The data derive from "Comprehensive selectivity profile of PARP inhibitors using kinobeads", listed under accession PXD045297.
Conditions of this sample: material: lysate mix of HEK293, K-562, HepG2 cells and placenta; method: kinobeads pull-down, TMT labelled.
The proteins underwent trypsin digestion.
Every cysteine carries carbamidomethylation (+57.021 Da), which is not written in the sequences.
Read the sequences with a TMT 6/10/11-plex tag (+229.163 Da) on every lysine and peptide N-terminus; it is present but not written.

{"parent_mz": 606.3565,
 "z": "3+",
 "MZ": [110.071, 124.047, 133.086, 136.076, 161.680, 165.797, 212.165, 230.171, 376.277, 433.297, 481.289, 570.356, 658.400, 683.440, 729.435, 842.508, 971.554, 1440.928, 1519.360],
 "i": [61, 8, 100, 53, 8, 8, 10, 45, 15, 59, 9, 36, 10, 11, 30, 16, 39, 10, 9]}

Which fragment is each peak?
Imm-H (110.071) | y2+ (433.297) | Imm-Y (136.076) | cleaved tag (230.171) | b7+ (971.554) | y3+ (570.356) | b5+ (729.435) | b6+ (842.508) | y1+ (376.277) | y4+ (683.440) | b4+ (658.400)

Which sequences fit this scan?
1) EIVSALEYLHGK (99%)